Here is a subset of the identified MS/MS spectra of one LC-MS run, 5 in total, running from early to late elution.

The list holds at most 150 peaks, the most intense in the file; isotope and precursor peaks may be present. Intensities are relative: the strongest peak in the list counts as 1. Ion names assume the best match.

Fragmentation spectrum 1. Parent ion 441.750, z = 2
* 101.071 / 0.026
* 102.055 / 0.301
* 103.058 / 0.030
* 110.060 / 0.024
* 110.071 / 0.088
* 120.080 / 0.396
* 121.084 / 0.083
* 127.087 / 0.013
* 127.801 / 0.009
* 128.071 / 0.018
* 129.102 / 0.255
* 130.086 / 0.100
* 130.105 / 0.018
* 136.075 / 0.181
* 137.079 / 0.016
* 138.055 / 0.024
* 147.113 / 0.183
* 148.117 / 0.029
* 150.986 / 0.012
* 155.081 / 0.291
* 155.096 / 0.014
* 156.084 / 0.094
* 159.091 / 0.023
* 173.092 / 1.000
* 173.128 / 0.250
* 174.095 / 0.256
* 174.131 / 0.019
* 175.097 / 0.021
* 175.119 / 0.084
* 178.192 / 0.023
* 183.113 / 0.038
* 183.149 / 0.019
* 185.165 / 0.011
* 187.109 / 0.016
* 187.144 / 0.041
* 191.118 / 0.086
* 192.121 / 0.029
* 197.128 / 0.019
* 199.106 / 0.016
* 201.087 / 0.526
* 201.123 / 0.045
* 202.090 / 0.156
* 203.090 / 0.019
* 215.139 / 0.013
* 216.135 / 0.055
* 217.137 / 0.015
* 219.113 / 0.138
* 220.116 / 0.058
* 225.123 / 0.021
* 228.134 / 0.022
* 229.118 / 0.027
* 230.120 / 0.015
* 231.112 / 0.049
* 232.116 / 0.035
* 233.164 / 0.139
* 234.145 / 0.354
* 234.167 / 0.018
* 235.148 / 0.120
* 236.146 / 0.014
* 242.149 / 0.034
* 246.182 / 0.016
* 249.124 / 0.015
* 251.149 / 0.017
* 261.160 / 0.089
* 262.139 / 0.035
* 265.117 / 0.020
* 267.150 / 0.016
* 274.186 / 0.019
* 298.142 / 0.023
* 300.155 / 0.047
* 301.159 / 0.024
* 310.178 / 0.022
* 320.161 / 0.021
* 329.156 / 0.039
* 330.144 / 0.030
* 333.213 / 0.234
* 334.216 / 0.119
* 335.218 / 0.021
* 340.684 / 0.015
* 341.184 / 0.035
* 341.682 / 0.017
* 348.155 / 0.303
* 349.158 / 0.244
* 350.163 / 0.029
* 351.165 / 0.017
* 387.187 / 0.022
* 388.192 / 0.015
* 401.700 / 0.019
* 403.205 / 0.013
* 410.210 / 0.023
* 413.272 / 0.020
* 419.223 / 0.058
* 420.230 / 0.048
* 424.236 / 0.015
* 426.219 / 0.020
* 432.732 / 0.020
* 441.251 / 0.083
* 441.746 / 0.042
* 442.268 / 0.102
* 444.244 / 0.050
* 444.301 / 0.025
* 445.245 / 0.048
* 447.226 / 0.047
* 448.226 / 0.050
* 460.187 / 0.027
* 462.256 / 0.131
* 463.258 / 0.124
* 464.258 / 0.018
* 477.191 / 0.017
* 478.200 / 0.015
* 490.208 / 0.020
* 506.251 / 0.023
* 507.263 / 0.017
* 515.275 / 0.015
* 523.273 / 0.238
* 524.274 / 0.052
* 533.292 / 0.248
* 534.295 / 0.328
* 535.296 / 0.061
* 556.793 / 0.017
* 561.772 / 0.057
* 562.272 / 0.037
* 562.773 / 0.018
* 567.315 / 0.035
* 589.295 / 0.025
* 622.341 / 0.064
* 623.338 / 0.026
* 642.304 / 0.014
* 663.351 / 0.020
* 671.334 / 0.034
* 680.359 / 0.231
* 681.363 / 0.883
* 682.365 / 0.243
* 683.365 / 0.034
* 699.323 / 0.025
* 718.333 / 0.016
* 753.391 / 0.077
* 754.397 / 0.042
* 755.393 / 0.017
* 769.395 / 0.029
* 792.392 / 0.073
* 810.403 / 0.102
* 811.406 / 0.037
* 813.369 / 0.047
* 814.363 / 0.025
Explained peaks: y1 +R at 175.119; y3 +NH at 426.219; y4 +P at 523.273; y4^2 at 262.139; y5 +V at 622.341; b2 +LF at 261.160; y4-NH3 at 506.251; a2 at 233.164; immonium H at 110.071; immonium F at 120.080; immonium F M+1 at 121.084; a2 M+1 at 234.167; y4 M+1 at 524.274
Peptide call: LFVPNHR [strong, 90%]
Modifications: none
Elemental formula: C41H63N13O9
Calculated mass: 881.4872 Da

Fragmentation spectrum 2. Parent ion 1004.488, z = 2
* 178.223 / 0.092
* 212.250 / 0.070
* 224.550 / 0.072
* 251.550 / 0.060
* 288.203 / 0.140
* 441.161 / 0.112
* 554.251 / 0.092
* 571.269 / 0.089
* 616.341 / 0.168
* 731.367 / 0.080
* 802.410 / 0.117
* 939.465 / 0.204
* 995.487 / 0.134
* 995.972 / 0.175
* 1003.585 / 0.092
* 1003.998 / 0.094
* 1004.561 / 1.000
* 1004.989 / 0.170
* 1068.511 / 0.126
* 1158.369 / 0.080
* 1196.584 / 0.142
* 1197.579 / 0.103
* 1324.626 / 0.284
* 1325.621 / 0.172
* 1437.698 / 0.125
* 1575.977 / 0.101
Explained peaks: y2 +IR at 288.203; y5 +QAE at 616.341; y6 +D at 731.367; y7 +A at 802.410; y8 +H at 939.465; y9 +E at 1068.511; y10 +Q at 1196.584; y11 +Q at 1324.626; y12 +I at 1437.698; b5 at 571.269; b4-NH3 at 441.161; b5-NH3 at 554.251; parent-H2O^2 at 995.487; parent-NH3^2 at 995.972; y10 M+1 at 1197.579; y11 M+1 at 1325.621
Peptide call: QAEELIQQEHADQAEIR [very strong, 99%]
Modifications: none
Elemental formula: C83H134N26O32
Calculated mass: 2006.9657 Da

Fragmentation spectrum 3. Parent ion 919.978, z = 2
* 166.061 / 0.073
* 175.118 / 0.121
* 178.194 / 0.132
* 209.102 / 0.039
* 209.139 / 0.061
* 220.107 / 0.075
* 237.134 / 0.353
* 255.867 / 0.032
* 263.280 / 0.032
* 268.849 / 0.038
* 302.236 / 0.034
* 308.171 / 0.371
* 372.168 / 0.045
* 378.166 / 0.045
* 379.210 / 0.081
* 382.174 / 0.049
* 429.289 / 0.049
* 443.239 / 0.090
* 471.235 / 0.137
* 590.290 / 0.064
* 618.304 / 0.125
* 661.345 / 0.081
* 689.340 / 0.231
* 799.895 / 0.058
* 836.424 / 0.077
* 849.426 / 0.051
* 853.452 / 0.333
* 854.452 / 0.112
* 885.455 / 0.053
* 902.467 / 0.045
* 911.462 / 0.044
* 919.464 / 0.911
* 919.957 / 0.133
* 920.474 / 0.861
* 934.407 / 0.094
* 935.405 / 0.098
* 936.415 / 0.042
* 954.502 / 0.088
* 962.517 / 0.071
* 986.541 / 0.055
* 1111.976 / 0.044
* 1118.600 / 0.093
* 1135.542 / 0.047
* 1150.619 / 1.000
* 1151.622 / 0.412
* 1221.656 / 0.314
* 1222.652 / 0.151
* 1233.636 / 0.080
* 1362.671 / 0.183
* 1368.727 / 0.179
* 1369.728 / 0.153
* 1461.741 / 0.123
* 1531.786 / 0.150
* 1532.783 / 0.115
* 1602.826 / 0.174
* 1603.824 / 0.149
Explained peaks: y1 +R at 175.118; y9 at 853.452; y10 +T at 954.502; y12 +PV at 1150.619; y13 +A at 1221.656; y14 +F at 1368.727; y15 +Y at 1531.786; y16 +A at 1602.826; b2 +VH at 237.134; b3 +A at 308.171; b4 +Y at 471.235; b5 +F at 618.304; b6 +A at 689.340; b8 +PV at 885.455; y9-NH3 at 836.424; a2 at 209.139; a4 at 443.239; a6 at 661.345; parent-NH3^2 at 911.462; internal HA at 209.102; internal HAY at 372.168; internal AYF at 382.174; y9 M+1 at 854.452; y12 M+1 at 1151.622; y13 M+1 at 1222.652; y14 M+1 at 1369.728; y15 M+1 at 1532.783; y16 M+1 at 1603.824
Peptide call: VHAYFAPVTPPPSVGGSR [strong, 90%]
Modifications: none
Elemental formula: C85H127N23O23
Calculated mass: 1837.9475 Da

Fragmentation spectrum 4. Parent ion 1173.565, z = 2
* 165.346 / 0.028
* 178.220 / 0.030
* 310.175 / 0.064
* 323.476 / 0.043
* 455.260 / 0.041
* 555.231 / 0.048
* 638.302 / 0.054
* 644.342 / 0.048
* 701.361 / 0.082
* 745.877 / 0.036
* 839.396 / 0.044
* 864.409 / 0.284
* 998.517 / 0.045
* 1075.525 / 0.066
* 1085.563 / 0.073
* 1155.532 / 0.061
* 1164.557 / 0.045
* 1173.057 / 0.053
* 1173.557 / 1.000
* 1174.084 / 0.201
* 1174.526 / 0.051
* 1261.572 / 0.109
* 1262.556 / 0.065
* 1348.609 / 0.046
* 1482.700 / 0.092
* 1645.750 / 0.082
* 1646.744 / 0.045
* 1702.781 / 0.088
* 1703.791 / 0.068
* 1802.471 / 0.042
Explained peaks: y2 +YK at 310.175; y6 at 638.302; y8 +PE at 864.409; y12 at 1261.572; y13 +S at 1348.609; y16 +PSL at 1645.750; y17 +G at 1702.781; b6 at 644.342; b7 +G at 701.361; b10 +PSL at 998.517; b11 +S at 1085.563; b15 at 1482.700; parent-H2O^2 at 1164.557; parent^2 at 1173.557; y16 M+1 at 1646.744; y17 M+1 at 1703.791
Peptide call: KAEAMLGPSLSPGQDPEGGVDYK [strong, 90%]
Modifications: none
Elemental formula: C101H160N26O36S
Calculated mass: 2345.1209 Da

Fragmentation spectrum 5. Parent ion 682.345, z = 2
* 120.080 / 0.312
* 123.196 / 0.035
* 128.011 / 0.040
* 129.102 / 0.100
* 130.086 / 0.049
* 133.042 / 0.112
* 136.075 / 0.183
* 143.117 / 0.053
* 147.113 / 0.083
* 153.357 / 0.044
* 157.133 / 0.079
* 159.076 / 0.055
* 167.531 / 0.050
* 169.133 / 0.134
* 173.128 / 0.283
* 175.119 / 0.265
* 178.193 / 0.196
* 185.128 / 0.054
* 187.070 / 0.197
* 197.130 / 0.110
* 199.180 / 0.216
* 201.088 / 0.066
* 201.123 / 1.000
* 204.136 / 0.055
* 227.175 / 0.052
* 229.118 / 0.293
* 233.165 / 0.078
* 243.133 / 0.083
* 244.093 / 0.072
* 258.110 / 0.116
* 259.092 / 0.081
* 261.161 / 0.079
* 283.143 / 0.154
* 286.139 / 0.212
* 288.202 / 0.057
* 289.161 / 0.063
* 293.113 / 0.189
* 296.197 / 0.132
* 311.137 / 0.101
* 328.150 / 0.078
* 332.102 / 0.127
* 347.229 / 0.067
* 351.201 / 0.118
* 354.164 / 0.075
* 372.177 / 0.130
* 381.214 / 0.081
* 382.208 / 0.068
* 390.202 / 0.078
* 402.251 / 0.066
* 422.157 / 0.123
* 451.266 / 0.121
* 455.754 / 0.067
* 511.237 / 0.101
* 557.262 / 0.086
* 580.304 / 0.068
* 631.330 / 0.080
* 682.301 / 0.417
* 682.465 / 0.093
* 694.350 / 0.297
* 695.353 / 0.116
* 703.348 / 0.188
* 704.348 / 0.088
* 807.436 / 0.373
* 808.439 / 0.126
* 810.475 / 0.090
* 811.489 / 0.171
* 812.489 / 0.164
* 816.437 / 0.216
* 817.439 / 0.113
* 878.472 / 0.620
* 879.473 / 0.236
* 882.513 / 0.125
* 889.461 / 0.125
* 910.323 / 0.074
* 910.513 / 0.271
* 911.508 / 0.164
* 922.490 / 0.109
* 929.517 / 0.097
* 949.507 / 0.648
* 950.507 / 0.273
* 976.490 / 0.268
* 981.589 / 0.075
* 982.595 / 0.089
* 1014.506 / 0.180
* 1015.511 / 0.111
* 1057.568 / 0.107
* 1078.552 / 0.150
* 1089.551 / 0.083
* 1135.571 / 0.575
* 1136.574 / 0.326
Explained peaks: y1 +R at 175.119; y2 +L at 288.202; y3 +Y at 451.266; y4 +E at 580.304; y5 +N at 694.350; y6 +L at 807.436; y7 +A at 878.472; y8 +A at 949.507; y9 +E at 1078.552; y10 +G at 1135.571; b2 +DL at 229.118; b3 +G at 286.139; a2 at 201.123; internal AL-CO at 157.133; internal GE-CO at 159.076; internal AL at 185.128; internal GE at 187.070; internal EA at 201.088; internal NE at 244.093; internal GEA at 258.110; internal EY at 293.113; immonium Y at 136.075; y5 M+1 at 695.353; y6 M+1 at 808.439; y7 M+1 at 879.473; y8 M+1 at 950.507; y10 M+1 at 1136.574
Peptide call: DLGEAALNEYLR [very strong, 99%]
Modifications: none
Elemental formula: C59H94N16O21
Calculated mass: 1362.6779 Da

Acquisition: Source organism: Homo sapiens. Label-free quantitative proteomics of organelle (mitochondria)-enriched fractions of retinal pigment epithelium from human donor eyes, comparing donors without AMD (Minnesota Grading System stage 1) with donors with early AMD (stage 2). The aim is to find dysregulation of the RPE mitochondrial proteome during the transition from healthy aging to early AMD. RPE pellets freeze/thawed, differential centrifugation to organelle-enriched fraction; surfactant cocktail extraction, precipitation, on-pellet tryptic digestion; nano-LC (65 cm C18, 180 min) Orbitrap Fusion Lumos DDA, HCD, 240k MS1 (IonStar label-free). Conditions of this sample: material: retinal pigment epithelium, organelle-enriched fraction; clinical group: early AMD (Minnesota Grading System stage 2). Cleavage enzyme: trypsin. The mass spectrometer used for acquisition was Orbitrap Fusion Lumos.